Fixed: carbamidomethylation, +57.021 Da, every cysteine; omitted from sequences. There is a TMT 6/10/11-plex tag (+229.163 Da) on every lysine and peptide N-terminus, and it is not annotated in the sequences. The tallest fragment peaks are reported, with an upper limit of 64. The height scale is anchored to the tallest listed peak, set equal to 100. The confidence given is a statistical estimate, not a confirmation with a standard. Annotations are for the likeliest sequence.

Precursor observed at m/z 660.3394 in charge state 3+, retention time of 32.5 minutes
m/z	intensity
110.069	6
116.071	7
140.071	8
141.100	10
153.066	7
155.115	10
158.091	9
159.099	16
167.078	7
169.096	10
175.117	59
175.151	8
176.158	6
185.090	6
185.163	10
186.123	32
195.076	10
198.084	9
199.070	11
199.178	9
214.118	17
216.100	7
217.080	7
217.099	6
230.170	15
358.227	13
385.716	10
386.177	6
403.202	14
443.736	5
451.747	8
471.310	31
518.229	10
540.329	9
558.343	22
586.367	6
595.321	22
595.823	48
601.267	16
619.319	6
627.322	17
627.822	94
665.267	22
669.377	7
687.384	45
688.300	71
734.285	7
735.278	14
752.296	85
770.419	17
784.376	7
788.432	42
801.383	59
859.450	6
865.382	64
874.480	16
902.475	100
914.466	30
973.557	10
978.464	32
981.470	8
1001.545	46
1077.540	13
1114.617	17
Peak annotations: y1-NH3 at 158.091, y1 at 175.117, NV-CO internal at 186.123, SE-H2O internal at 199.070, NV internal at 214.118, SE internal at 217.080, tag ion at 230.170, b1 at 358.227, y3-NH3 at 386.177, y3 at 403.202, b2 at 471.310, y4 at 518.229, b3-H2O at 540.329, b3 at 558.343, y5-CH4SO at 601.267, y5 at 665.267, b4-H2O at 669.377, b4 at 687.384, y6-CH4SO at 688.300, y6-H2O at 734.285, y6-NH3 at 735.278, y6 at 752.296, b5-H2O at 770.419, b5 at 788.432, y7-CH4SO at 801.383, y7 at 865.382, a6 at 874.480, b6 at 902.475, y8-CH4SO at 914.466, y8 at 978.464, b7 at 1001.545, y9 at 1077.540, b8 at 1114.617
Rank 1: QISETNVILSM[Oxidation]DNNR
Certainty: 99%
Calculated monoisotopic mass: 1977.9992 Da
Matched intensity: 71%
Bonds covered: 13 of 14
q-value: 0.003

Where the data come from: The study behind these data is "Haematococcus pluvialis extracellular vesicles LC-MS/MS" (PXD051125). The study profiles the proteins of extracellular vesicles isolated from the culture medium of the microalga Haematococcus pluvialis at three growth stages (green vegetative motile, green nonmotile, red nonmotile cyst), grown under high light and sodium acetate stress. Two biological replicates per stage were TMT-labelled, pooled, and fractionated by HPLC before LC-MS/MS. Experimental condition: organism: Haematococcus pluvialis; material: extracellular vesicles from culture medium; treatment: high light (350 µmol/m2/s) and sodium acetate (45 mM) stress; extract: exosome protein extraction kit, tryptic peptides; method: TMT labelling, HPLC fractionation, LC-MS/MS. Proteins were cut into peptides with trypsin.